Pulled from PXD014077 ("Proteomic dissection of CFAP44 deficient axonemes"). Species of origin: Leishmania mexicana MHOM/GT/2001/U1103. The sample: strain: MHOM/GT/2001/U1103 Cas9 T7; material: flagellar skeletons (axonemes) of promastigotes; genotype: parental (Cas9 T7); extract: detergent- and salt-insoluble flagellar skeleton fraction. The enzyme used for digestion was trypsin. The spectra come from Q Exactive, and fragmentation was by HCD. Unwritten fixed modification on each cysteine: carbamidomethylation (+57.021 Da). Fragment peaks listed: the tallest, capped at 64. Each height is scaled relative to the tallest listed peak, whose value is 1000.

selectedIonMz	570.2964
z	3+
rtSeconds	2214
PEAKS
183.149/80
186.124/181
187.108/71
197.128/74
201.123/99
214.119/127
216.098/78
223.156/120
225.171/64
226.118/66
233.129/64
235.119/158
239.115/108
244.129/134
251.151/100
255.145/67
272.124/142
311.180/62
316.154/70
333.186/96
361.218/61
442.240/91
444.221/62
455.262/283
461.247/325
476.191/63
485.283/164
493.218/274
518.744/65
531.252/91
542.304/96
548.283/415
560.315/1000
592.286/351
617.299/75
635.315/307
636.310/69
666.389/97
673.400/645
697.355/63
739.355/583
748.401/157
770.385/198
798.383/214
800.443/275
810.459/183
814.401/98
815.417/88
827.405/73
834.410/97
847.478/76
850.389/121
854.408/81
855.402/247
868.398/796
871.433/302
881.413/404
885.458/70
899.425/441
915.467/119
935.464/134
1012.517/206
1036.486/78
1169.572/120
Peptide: RLYDSYTHIVSQAR (confidence 99%)
Elemental formula: C75H117N23O23 | Mass error: -1.1 ppm | Intensity explained: 42% | Residues whose order the peaks leave open: R1-D4, S11-R14
Peak annotations: 444.221 is y4-NH3, 461.247 is y4, 518.744 is b8^2, 531.252 is b4-NH3, 542.304 is y5-H2O, 548.283 is b4, 560.315 is y5, 617.299 is b5-H2O, 635.315 is b5, 673.400 is y6, 770.385 is a6, 798.383 is b6, 810.459 is y7, 871.433 is a7, 881.413 is b7-H2O, 899.425 is b7, 1036.486 is b8